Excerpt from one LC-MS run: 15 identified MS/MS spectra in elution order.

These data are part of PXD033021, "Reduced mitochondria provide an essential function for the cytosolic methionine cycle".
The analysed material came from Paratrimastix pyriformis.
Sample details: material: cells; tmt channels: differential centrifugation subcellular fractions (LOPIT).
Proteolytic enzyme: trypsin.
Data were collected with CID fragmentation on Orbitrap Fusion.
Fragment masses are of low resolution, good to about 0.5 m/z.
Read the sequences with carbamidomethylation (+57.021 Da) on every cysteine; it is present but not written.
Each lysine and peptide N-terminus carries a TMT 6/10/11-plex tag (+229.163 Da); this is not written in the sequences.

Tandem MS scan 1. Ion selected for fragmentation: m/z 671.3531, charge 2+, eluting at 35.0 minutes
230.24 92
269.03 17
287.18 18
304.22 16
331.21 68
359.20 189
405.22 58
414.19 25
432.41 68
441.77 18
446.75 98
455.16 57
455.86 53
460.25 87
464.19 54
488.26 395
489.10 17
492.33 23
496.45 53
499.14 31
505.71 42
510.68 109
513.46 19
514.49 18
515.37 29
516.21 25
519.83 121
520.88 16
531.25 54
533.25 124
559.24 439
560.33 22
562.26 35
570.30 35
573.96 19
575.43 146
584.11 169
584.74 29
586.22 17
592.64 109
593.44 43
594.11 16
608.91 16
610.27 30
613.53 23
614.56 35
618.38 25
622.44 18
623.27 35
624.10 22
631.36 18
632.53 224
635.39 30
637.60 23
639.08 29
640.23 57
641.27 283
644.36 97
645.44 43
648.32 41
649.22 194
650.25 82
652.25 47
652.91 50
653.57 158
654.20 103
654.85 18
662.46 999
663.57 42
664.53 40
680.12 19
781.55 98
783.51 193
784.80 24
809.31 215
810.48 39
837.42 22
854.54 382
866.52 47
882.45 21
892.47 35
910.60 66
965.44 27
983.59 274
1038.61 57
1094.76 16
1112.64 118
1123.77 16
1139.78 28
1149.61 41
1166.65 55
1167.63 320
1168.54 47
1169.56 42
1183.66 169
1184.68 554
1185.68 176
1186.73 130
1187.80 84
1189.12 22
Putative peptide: EEALHTQER 99%
Annotation: 331.21 (a1), 359.20 (b1), 414.19 (y3-H2O), 432.41 (y3), 460.25 (a2), 488.26 (b2), 489.10 (b2 M+1), 515.37 (y4-H2O), 519.83 (b7 2+), 531.25 (a3), 533.25 (y4), 559.24 (b3), 560.33 (b3 M+1), 644.36 (a4), 652.25 (y5-H2O), 662.46 (precursor-H2O 2+), 783.51 (y6), 809.31 (b5), 810.48 (b5 M+1), 837.42 (y7-NH3), 854.54 (y7), 892.47 (b6-H2O), 910.60 (b6), 965.44 (y8-H2O), 983.59 (y8), 1038.61 (b7), 1149.61 (b8-H2O), 1167.63 (b8), 1168.54 (b8 M+1)

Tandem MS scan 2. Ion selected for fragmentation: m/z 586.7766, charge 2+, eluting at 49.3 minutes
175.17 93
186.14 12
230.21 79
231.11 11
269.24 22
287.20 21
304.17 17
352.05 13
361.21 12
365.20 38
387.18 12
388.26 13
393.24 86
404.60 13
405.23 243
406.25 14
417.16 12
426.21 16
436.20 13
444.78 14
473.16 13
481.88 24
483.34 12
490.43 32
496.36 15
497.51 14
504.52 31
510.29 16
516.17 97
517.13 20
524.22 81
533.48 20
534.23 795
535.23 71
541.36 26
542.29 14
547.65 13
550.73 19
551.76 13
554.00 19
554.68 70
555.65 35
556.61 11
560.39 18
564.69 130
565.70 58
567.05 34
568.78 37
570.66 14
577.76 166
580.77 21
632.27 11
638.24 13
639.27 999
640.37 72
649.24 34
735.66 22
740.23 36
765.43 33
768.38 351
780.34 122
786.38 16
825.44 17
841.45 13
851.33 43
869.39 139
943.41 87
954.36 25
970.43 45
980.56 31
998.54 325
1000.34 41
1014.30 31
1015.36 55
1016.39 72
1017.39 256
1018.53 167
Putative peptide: YMDETER 99%
Annotation: 175.17 (y1), 287.20 (y2-NH3), 365.20 (a1), 393.24 (b1), 405.23 (y3), 406.25 (y3 M+1), 516.17 (y4-H2O), 517.13 (y4-H2O M+1), 524.22 (b2), 534.23 (y4), 535.23 (y4 M+1), 577.76 (precursor-H2O 2+), 639.27 (b3), 640.37 (b3 M+1), 649.24 (y5), 768.38 (b4), 780.34 (y6), 851.33 (b5-H2O), 869.39 (b5), 970.43 (a6), 980.56 (b6-H2O), 998.54 (b6)

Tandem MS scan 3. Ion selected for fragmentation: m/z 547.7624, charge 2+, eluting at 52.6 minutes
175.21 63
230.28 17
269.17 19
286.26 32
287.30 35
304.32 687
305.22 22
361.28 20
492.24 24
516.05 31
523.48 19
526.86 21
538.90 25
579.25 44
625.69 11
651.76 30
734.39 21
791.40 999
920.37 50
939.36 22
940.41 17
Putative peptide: MMSPDER 99%
Annotation: 175.21 (y1), 286.26 (y2-H2O), 287.30 (y2-NH3), 304.32 (y2), 361.28 (b1), 492.24 (b2), 538.90 (precursor-H2O 2+), 579.25 (b3), 734.39 (y6), 791.40 (b5), 920.37 (b6)

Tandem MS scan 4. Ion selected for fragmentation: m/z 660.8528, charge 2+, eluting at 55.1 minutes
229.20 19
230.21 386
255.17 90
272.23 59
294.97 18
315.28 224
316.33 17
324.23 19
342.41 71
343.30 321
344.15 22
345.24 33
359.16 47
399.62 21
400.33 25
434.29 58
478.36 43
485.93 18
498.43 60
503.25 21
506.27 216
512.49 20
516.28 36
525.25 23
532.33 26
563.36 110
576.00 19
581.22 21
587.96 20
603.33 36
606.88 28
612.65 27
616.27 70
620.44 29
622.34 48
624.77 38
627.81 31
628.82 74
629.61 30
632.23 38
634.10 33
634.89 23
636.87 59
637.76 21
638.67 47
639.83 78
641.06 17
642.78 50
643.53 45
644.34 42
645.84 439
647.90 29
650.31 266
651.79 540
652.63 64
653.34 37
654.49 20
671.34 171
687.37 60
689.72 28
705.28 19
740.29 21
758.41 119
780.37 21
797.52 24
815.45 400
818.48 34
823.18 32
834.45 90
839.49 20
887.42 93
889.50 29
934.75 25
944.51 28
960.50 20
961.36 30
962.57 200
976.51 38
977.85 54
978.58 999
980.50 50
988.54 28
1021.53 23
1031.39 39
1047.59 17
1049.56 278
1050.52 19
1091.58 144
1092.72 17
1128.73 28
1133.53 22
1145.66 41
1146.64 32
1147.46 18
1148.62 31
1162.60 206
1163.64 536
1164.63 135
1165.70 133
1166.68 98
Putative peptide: DSALAAETASR 90%
Annotation: 315.28 (y3-H2O), 345.24 (b1), 434.29 (y4), 503.25 (b3), 563.36 (y5), 651.79 (precursor-H2O 2+), 758.41 (b6), 818.48 (y8), 887.42 (b7), 889.50 (y9), 976.51 (y10), 988.54 (b8)

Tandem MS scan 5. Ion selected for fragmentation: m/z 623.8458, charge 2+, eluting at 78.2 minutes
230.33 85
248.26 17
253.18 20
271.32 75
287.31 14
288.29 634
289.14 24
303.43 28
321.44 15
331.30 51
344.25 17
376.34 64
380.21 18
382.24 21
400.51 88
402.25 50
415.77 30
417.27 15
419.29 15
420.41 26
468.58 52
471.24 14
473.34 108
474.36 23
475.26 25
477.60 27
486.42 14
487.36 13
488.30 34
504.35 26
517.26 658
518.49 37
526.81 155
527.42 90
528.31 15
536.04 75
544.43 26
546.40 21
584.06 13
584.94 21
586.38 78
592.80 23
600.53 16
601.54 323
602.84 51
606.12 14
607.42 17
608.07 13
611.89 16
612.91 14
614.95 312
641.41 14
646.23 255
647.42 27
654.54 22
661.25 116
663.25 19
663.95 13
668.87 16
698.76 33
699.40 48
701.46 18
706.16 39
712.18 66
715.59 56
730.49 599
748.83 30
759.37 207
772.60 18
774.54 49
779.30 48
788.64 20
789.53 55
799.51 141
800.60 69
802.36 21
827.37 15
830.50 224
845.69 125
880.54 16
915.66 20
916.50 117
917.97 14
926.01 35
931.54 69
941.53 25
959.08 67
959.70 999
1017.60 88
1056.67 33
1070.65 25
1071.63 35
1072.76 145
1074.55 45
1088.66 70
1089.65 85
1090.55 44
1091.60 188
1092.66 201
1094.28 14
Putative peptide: TADEIAELR 99%
Annotation: 271.32 (y2-NH3), 288.29 (y2), 303.43 (a1), 331.30 (b1), 402.25 (b2), 488.30 (y4), 517.26 (b3), 601.54 (y5), 614.95 (precursor-H2O 2+), 646.23 (b4), 647.42 (b4 M+1), 730.49 (y6), 759.37 (b5), 830.50 (b6), 845.69 (y7), 916.50 (y8), 941.53 (b7-H2O), 959.70 (b7), 1072.76 (b8)

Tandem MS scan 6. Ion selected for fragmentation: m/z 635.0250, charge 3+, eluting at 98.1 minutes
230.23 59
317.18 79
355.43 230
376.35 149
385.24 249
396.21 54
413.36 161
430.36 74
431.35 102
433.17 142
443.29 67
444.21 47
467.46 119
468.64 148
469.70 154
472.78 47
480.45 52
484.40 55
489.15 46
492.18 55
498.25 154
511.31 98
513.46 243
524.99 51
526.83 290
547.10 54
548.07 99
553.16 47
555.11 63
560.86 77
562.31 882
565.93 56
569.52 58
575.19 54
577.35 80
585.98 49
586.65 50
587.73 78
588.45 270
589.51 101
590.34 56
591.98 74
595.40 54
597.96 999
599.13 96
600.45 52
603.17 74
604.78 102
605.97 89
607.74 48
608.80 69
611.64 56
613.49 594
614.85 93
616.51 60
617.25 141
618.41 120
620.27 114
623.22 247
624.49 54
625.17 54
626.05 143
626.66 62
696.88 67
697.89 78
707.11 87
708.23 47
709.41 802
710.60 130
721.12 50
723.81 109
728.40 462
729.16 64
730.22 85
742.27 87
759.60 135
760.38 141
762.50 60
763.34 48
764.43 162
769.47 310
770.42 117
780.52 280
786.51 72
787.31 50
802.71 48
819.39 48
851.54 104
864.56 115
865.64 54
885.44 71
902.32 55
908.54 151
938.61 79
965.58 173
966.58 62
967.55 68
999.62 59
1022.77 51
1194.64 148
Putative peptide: DPTGQPLGGAAPQVPLR 99%
Annotation: 317.18 (a1), 355.43 (y6 2+), 385.24 (y3), 484.40 (y4), 498.25 (b8 2+), 526.83 (b9 2+), 562.31 (b10 2+), 588.45 (y12 2+), 595.40 (y5-NH3), 597.96 (b11 2+), 600.45 (b4), 709.41 (y6), 728.40 (b5), 760.38 (b14 2+), 762.50 (y7-H2O), 780.52 (y7), 851.54 (y8), 908.54 (y9), 938.61 (b7), 965.58 (y10), 966.58 (y10 M+1), 1194.64 (b11)

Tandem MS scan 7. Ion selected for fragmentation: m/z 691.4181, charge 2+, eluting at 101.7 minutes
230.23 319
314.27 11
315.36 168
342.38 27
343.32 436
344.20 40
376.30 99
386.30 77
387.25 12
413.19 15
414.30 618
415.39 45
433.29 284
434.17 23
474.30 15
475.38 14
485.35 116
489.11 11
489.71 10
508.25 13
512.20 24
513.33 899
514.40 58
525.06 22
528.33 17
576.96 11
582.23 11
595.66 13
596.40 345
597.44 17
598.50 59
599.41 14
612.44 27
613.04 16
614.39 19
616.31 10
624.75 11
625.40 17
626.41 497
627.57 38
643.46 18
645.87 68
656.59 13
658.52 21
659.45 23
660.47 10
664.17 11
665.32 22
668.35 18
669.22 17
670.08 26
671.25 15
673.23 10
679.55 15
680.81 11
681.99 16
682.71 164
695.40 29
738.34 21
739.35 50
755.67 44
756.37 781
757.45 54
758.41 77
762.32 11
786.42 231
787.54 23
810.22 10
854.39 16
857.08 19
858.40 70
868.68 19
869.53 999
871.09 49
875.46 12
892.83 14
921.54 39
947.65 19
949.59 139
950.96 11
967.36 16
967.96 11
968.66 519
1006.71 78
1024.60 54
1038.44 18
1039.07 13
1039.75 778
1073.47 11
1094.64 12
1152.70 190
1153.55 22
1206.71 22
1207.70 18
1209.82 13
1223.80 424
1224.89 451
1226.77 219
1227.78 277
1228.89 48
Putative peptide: LAVICYGK 99%
Annotation: 315.36 (a1), 343.32 (b1), 376.30 (y1), 386.30 (a2), 414.30 (b2), 433.29 (y2), 434.17 (y2 M+1), 485.35 (a3), 513.33 (b3), 514.40 (b3 M+1), 596.40 (y3), 597.44 (y3 M+1), 598.50 (a4), 626.41 (b4), 627.57 (b4 M+1), 682.71 (precursor-H2O 2+), 739.35 (y4-NH3), 756.37 (y4), 757.45 (y4 M+1), 786.42 (b5), 787.54 (b5 M+1), 869.53 (y5), 921.54 (a6), 949.59 (b6), 968.66 (y6), 1006.71 (b7), 1039.75 (y7)

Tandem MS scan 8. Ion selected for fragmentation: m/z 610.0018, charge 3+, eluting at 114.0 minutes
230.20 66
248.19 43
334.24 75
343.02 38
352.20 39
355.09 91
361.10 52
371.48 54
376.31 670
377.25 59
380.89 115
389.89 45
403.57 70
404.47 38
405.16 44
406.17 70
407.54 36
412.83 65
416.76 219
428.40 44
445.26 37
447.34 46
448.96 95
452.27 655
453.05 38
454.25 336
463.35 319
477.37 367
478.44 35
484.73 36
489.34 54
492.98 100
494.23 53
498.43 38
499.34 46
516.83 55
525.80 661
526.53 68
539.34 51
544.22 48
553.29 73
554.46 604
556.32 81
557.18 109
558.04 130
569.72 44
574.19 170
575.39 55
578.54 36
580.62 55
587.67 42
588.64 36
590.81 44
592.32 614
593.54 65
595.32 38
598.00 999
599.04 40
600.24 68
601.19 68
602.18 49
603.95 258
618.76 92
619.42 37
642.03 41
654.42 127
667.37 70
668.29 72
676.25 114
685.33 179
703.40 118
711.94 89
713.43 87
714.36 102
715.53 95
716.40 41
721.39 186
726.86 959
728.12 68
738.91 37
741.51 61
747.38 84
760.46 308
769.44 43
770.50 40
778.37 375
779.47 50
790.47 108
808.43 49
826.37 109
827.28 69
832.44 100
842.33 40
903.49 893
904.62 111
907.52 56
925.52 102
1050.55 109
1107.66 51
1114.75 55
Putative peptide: VVAGEFAFGEDTK 99%
Annotation: 376.31 (y1), 377.25 (y1 M+1), 416.76 (b6 2+), 428.40 (b2), 452.27 (b7 2+), 463.35 (y6 2+), 477.37 (y2), 478.44 (y2 M+1), 499.34 (b3), 525.80 (b8 2+), 554.46 (b9 2+), 556.32 (b4), 592.32 (y3), 603.95 (precursor-H2O 3+), 618.76 (b10 2+), 676.25 (b11 2+), 685.33 (b5), 703.40 (y4-H2O), 721.39 (y4), 726.86 (b12 2+), 778.37 (y5), 779.47 (y5 M+1), 832.44 (b6), 903.49 (b7), 904.62 (b7 M+1), 925.52 (y6), 1050.55 (b8), 1107.66 (b9)

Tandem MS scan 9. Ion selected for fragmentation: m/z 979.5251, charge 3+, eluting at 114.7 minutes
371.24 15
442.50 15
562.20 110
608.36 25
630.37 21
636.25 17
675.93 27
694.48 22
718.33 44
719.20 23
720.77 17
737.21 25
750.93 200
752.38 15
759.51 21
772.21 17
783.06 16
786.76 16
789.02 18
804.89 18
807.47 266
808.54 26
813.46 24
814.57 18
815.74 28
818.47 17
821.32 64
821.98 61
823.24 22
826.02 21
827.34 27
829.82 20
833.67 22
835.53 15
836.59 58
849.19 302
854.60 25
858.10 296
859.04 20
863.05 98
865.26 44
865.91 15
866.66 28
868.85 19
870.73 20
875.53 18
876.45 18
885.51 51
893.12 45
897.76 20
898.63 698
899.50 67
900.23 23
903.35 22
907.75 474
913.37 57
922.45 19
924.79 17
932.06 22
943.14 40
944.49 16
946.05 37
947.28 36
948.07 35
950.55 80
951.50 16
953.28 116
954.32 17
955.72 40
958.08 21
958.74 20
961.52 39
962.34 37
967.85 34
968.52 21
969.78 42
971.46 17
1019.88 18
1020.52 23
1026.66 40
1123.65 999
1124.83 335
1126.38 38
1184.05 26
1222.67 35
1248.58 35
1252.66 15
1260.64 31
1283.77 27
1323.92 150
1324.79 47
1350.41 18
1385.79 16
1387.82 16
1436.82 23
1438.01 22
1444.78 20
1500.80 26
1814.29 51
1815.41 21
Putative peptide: RGCDFIPPGSALITVPGAAQQEAPVR 99%
Annotation: 562.20 (y11 2+), 694.48 (b11 2+), 750.93 (b12 2+), 807.47 (b13 2+), 849.19 (b14-H2O 2+), 854.60 (y17 2+), 858.10 (b14 2+), 898.63 (y8), 899.50 (y8 M+1), 907.75 (b15 2+), 961.52 (b6-NH3), 969.78 (y9), 1026.66 (y10), 1123.65 (y11), 1124.83 (y11 M+1), 1184.05 (b21 2+), 1222.67 (y12), 1283.77 (b23 2+), 1323.92 (y13), 1324.79 (y13 M+1), 1436.82 (y14), 1438.01 (y14 M+1), 1500.80 (b12), 1814.29 (b15), 1815.41 (b15 M+1)

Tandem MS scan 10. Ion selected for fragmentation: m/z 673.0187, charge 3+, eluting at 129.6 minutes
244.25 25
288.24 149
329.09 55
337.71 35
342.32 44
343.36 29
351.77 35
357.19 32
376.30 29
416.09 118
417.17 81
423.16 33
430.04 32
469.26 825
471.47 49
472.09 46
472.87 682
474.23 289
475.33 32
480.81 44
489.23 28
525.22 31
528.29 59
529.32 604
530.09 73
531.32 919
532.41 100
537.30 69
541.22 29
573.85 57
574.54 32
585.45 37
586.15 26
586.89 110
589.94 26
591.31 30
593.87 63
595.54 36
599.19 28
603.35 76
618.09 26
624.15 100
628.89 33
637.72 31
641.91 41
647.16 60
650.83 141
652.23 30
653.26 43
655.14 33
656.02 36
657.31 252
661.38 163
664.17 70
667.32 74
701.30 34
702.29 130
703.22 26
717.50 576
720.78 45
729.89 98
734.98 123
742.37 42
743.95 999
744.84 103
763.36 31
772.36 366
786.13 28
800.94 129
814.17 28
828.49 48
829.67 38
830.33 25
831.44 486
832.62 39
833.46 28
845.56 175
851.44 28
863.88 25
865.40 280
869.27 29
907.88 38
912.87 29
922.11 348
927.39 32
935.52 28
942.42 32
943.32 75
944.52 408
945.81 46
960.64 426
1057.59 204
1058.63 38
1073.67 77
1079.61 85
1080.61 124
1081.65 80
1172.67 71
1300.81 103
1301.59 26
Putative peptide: VCNVELLDQWGGEIR 99%
Annotation: 288.24 (y2), 472.87 (b6 2+), 474.23 (y4), 475.33 (y4 M+1), 480.81 (y8 2+), 489.23 (b2), 529.32 (b7 2+), 531.32 (y5), 532.41 (y5 M+1), 537.30 (y9 2+), 586.89 (b8 2+), 593.87 (y10 2+), 603.35 (b3), 650.83 (b9 2+), 702.29 (b4), 703.22 (b4 M+1), 717.50 (y6), 734.98 (b10-H2O 2+), 743.95 (b10 2+), 772.36 (b11 2+), 800.94 (b12 2+), 831.44 (b5), 832.62 (b5 M+1), 865.40 (b13 2+), 922.11 (b14 2+), 944.52 (b6), 960.64 (y8), 1057.59 (b7), 1058.63 (b7 M+1), 1073.67 (y9), 1172.67 (b8), 1300.81 (b9)

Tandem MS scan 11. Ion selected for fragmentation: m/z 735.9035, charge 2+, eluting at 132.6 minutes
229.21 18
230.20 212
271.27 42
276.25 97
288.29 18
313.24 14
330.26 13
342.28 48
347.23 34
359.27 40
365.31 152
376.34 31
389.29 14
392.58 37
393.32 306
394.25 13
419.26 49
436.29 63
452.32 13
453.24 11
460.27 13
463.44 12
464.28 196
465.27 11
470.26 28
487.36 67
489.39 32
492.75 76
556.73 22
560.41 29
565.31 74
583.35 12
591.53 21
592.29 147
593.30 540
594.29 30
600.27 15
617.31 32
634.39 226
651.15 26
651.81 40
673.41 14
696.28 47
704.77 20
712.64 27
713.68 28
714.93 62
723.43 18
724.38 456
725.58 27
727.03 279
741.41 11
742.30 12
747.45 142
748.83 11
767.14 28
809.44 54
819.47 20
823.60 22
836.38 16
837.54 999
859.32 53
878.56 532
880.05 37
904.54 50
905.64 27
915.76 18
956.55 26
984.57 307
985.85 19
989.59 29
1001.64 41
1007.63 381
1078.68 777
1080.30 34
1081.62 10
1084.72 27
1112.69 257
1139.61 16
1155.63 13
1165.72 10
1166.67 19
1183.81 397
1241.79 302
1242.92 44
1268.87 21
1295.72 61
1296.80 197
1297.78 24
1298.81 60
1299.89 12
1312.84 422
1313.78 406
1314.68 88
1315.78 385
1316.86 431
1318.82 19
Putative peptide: YAEMIFQAIR 99%
Annotation: 271.27 (y2-NH3), 288.29 (y2), 342.28 (y3-NH3), 359.27 (y3), 365.31 (a1), 393.32 (b1), 394.25 (b1 M+1), 436.29 (a2), 464.28 (b2), 465.27 (b2 M+1), 470.26 (y4-NH3), 487.36 (y4), 565.31 (a3), 593.30 (b3), 594.29 (b3 M+1), 634.39 (y5), 724.38 (b4), 725.58 (b4 M+1), 727.03 (precursor-H2O 2+), 747.45 (y6), 837.54 (b5), 878.56 (y7), 956.55 (a6), 984.57 (b6), 989.59 (y8-H2O), 1007.63 (y8), 1078.68 (y9), 1084.72 (a7), 1112.69 (b7), 1183.81 (b8), 1296.80 (b9), 1297.78 (b9 M+1)

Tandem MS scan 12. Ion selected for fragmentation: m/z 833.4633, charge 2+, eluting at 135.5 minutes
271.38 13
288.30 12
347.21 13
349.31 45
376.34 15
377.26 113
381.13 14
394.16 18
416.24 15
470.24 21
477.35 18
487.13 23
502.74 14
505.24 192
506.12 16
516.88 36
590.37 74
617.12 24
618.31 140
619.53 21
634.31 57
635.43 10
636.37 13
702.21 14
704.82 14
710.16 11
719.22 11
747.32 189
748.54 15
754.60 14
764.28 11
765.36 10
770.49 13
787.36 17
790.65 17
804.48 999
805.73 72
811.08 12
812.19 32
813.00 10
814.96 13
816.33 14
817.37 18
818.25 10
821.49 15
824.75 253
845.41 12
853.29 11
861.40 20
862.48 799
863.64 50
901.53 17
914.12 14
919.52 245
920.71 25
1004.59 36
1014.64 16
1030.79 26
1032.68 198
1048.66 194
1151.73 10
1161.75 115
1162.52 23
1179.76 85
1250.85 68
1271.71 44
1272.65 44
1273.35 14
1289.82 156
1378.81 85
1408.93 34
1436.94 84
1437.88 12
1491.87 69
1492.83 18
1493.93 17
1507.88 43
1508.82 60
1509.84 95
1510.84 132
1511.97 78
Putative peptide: FQIEDGIFAQIR 99%
Annotation: 349.31 (a1), 377.26 (b1), 470.24 (y4-NH3), 505.24 (b2), 506.12 (b2 M+1), 590.37 (a3), 618.31 (b3), 634.31 (y5), 635.43 (y5 M+1), 747.32 (b4 or y6), 804.48 (y7), 824.75 (precursor-H2O 2+), 862.48 (b5), 863.64 (b5 M+1), 919.52 (y8 or b6), 1004.59 (a7), 1032.68 (b7), 1048.66 (y9), 1161.75 (y10), 1179.76 (b8), 1250.85 (b9), 1271.71 (y11-H2O), 1289.82 (y11), 1378.81 (b10), 1491.87 (b11), 1492.83 (b11 M+1)

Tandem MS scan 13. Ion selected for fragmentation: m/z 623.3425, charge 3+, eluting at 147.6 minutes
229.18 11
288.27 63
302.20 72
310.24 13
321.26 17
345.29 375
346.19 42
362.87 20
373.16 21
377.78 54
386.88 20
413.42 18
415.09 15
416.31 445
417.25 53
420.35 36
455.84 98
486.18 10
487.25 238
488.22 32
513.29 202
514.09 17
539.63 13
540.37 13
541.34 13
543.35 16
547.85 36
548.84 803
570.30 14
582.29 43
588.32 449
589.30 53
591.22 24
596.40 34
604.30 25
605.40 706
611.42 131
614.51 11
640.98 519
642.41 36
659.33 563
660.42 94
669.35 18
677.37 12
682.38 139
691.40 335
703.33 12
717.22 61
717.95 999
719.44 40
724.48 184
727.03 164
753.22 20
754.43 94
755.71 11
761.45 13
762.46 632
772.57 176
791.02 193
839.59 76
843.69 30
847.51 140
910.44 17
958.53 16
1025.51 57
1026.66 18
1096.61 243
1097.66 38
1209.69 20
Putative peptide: FYAIDADAIATAAGLR 99%
Annotation: 288.27 (y2), 345.29 (y3), 377.78 (y8-H2O 2+), 386.88 (y8 2+), 416.31 (y4), 417.25 (y4 M+1), 455.84 (b6 2+), 487.25 (y5), 488.22 (y5 M+1), 513.29 (b7 2+), 548.84 (b8 2+), 588.32 (y6), 589.30 (y6 M+1), 596.40 (b9-H2O 2+), 605.40 (b9 2+), 611.42 (b3), 640.98 (b10 2+), 642.41 (y7-NH3), 659.33 (y7), 660.42 (y7 M+1), 682.38 (b11-H2O 2+), 691.40 (b11 2+), 717.95 (b12-H2O 2+), 724.48 (b4), 727.03 (b12 2+), 762.46 (b13 2+), 772.57 (y8), 791.02 (b14 2+), 839.59 (b5), 843.69 (y9), 847.51 (b15 2+), 1025.51 (b7), 1026.66 (b7 M+1), 1096.61 (b8), 1097.66 (b8 M+1), 1209.69 (b9)

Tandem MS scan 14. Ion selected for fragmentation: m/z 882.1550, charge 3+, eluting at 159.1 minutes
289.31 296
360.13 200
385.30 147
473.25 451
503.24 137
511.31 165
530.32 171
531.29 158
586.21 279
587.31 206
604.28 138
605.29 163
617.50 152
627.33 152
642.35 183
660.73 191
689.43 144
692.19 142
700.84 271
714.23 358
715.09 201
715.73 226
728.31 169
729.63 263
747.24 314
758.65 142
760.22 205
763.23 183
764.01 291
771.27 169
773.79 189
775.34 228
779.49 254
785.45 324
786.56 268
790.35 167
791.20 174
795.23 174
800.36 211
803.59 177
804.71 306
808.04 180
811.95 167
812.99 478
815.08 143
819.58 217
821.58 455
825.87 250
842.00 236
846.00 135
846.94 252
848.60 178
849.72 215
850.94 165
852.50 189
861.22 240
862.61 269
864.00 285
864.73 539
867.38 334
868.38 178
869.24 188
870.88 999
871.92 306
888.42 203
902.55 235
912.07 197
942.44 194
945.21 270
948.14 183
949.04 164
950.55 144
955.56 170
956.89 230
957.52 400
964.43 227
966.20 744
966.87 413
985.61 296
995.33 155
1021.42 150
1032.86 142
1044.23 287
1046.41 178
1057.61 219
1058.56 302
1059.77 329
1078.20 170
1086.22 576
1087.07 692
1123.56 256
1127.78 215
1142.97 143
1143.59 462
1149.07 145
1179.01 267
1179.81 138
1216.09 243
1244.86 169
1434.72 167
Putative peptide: LGLMMIGLGGNNGTTVTAQILANR 99%
Annotation: 289.31 (y2), 360.13 (y3), 473.25 (y4), 586.21 (y5), 700.84 (b12 2+), 714.23 (y6), 715.09 (y6 M+1), 729.63 (b13 2+), 775.34 (b5), 785.45 (y7), 821.58 (b15-H2O 2+), 888.42 (b6), 966.20 (b18 2+), 985.61 (y9), 1058.56 (b8), 1087.07 (b20 2+), 1143.59 (b21 2+), 1244.86 (y12)

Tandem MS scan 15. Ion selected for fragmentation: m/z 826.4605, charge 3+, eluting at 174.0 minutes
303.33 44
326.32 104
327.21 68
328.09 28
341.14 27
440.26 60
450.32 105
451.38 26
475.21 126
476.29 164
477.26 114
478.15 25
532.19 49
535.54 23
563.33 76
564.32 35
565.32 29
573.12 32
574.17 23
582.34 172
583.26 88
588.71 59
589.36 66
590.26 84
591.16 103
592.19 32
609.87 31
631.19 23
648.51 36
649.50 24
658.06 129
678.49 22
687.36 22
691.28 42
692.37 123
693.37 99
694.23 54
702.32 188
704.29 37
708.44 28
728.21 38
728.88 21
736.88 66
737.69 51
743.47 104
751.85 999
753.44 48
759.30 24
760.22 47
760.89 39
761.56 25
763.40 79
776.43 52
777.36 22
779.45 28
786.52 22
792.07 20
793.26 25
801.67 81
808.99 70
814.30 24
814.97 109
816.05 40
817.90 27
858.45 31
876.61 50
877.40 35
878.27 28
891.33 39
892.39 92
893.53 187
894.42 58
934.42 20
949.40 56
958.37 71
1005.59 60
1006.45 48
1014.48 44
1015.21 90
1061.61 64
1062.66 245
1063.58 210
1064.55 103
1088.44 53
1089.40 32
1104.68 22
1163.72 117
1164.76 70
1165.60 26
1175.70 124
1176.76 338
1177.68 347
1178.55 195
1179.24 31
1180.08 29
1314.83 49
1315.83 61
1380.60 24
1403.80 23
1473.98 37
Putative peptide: AAYLQTGQTPLVELAELFQR 90%
Annotation: 303.33 (y2), 450.32 (y3), 451.38 (y3 M+1), 563.33 (y4), 564.32 (y4 M+1), 582.34 (b9 2+), 648.51 (b4), 658.06 (y11 2+), 692.37 (y5), 708.44 (y12 2+), 776.43 (b5), 777.36 (b5 M+1), 801.67 (b13 2+), 876.61 (y7), 893.53 (b15 2+), 1062.66 (b8), 1104.68 (y9), 1163.72 (b9), 1164.76 (b9 M+1), 1314.83 (y11)